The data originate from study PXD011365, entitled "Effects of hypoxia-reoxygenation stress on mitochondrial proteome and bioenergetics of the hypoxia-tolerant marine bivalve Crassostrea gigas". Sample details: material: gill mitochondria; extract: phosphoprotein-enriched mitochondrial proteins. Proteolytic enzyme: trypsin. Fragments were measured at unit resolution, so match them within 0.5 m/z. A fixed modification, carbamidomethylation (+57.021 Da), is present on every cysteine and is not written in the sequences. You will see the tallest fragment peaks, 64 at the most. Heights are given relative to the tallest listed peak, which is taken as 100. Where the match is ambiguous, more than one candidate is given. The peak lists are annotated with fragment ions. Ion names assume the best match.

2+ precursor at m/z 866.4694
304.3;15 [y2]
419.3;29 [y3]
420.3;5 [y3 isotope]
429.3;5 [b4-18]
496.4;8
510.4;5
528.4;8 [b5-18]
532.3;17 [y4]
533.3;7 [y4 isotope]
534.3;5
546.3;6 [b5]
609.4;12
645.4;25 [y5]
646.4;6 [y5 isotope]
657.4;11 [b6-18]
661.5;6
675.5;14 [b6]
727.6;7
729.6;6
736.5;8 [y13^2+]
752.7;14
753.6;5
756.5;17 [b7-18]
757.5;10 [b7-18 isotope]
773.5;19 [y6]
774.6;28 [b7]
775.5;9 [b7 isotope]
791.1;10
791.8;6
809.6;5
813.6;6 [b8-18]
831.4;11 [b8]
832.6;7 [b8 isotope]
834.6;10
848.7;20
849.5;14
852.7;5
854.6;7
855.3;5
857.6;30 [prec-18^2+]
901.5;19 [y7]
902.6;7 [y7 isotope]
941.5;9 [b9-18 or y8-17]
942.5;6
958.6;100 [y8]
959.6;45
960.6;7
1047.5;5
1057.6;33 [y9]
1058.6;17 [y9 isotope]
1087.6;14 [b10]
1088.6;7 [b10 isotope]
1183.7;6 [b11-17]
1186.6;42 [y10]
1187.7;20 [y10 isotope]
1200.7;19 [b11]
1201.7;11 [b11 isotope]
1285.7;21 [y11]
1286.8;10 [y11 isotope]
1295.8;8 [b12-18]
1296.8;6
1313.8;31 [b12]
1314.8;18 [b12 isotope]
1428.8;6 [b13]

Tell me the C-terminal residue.
R, that is, arginine.

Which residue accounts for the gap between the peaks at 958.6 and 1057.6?
The gap is 99.0, which matches valine (V), residue mass 99.1.

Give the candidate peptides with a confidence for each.
IFSVVEVGQQLIDER (99%)

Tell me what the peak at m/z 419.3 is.
m/z 419.3 is assigned as y3, that is, the last 3 residues (DER), charge 1+.

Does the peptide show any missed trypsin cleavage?
Zero missed sites.

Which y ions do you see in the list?
y2, y3, y4, y5, y6, y7, y8, y9, y10, y11 and y13.